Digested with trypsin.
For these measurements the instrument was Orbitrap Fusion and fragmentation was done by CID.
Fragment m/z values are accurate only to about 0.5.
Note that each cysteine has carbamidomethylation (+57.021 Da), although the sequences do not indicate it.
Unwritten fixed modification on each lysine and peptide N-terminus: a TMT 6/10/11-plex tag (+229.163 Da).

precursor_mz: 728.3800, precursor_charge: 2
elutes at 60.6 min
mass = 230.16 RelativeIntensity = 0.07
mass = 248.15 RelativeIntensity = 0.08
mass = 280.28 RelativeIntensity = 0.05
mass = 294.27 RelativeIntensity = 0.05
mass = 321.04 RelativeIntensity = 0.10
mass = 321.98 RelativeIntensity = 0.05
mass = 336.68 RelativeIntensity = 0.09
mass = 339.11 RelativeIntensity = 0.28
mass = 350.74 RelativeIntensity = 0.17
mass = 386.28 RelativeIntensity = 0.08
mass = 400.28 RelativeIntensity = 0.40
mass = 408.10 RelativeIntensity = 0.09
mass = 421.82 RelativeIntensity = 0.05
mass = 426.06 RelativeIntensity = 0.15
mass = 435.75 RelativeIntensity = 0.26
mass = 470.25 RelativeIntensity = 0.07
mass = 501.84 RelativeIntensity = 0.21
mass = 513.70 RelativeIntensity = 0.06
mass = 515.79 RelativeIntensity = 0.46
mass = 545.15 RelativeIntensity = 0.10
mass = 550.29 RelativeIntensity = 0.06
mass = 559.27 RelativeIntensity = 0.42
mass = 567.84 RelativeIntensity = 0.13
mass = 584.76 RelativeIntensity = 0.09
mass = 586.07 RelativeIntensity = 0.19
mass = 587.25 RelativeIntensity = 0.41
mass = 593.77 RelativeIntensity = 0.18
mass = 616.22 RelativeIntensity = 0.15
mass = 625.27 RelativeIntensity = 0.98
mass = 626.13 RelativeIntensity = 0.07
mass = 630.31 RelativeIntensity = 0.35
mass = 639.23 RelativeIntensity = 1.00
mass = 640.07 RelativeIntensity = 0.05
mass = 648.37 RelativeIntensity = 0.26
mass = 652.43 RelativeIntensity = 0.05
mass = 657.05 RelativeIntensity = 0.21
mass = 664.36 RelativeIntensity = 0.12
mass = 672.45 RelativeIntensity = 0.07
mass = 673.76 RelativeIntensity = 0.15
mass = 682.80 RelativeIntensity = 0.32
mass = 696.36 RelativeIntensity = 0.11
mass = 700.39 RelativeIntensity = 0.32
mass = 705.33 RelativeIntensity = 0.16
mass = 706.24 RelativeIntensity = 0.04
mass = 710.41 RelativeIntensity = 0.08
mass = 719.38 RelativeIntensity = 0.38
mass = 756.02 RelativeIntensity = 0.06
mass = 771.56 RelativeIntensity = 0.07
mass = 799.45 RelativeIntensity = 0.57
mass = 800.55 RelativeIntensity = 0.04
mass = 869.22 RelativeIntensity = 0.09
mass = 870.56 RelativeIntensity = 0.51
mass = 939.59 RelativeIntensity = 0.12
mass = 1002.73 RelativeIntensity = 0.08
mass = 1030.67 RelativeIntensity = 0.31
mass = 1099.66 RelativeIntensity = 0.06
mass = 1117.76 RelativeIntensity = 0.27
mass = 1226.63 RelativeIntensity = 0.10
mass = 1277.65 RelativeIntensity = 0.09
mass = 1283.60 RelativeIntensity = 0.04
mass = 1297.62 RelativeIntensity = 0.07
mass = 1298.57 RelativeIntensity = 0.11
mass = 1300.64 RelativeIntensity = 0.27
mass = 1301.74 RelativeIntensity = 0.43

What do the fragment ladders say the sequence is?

The precursor's neutral mass is 1454.745 Da, given m/z 728.3800 and charge 2+.

The y-ion series, read from the C-terminus, with a start of 19.018 (water plus a proton):
y2 339.11: +320.09 = maybe C(+57.02) + C(+57.02)
y3 426.06: +86.95 = S
y4 586.07: +160.01 = C(+57.02)
y5 657.05: +70.98 = A
y6 756.02: +98.97 = V
y7 869.22: +113.20 = L/I
MH+ - last y ion: 586.53 = K(+229.16) with the terminal +229.16

We read the b series from the N-terminus, starting from a proton (1.007):
b1 587.25: +586.24 = K(+229.16) with the terminal +229.16
b2 700.39: +113.14 = L/I
b3 799.45: +99.06 = V
b4 870.56: +71.11 = A
b5 1030.67: +160.11 = C(+57.02)
b6 1117.76: +87.09 = S
b7 1277.65: +159.89 = C(+57.02)
From the end of the b ladder to the whole peptide (MH+, less water): 160.09 = C(+57.02)

The peptide that matches is KIVACSCC, with a calculated mass of 1454.745 Da. The ladders do not distinguish L from I.

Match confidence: near certain, 99%
Annotated peaks: 321.04 (y2-H2O), 339.11 (y2), 408.10 (y3-H2O), 426.06 (y3), 435.75 (b4^2+), 515.79 (b5^2+), 559.27 (a1), 586.07 (y4), 587.25 (b1), 657.05 (y5), 672.45 (a2), 700.39 (b2), 719.38 (precursor-H2O^2+), 756.02 (y6), 771.56 (a3), 799.45 (b3), 800.55 (b3 M+1), 869.22 (y7), 870.56 (b4), 1002.73 (a5), 1030.67 (b5), 1099.66 (b6-H2O), 1117.76 (b6), 1277.65 (b7)